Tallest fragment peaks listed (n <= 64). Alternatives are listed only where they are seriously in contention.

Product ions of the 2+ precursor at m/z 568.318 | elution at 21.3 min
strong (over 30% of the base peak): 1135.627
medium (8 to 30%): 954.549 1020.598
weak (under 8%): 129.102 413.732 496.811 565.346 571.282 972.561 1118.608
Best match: DAVREVRKY - 99%
Modifications: none | Molecular formula: C49H82N16O15 | Backbone bonds with an ion: 4 of 8 | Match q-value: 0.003 | Protein: B-cell receptor-associated protein 29 (BCAP29, Q9UHQ4) | Residues: 65-73 | Protein's organism: Homo sapiens | Observed mass: 1134.621 Da | Order not shown by the fragments: A2-E5, V6-R7
Assignments:
b7++: 413.732
y4: 565.346
b5: 571.282
b8: 954.549
y8: 1020.598
prec: 1135.627

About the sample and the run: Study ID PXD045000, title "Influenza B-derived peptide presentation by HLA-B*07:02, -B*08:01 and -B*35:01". Taxon: Homo sapiens. Sample conditions: strain: C1R.B*35:01; material: B-lymphoblastoid cells; genotype: transfected with HLA-B*35:01; treatment: uninfected; extract: HLA class I peptides immunopurified with W6/32 antibody; fraction: pool 7. Prep note: protease digestion skipped. The peptides were measured on Q Exactive.